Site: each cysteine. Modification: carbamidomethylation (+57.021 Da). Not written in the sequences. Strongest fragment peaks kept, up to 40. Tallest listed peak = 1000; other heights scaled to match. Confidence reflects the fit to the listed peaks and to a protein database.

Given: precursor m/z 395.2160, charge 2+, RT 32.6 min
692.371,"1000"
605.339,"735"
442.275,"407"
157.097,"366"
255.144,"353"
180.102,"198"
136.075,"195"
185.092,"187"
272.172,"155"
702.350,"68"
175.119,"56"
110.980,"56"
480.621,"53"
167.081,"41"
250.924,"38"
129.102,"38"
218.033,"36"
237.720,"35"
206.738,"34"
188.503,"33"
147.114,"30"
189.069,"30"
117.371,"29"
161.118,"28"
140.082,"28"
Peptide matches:
#1 PSYGIPR	99%
Modifications: none
Precursor mass error: -0.8 ppm
Matched intensity: 83%
Bonds covered: 5 of 6
From protein: DNA-directed RNA polymerase I subunit RPA2 (POLR1B, Q9H9Y6)
Observed mass: 788.417 Da
Order not fixed by the main ion series: G4-I5
Fragment matches:
692.371,"1000" y6
605.339,"735" y5
442.275,"407" y4
157.097,"366" a2
255.144,"353" y2-NH3
180.102,"198" ?
136.075,"195" imm. Y
185.092,"187" b2
272.172,"155" y2
702.350,"68" ?
175.119,"56" y1
110.980,"56" ?
480.621,"53" ?
167.081,"41" b2-H2O
250.924,"38" ?
129.102,"38" ?
218.033,"36" ?
237.720,"35" ?
206.738,"34" ?
188.503,"33" ?
147.114,"30" ?
189.069,"30" ?
117.371,"29" ?
161.118,"28" ?
140.082,"28" ?

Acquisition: The origin of the sample is Homo sapiens. Frag. method: HCD.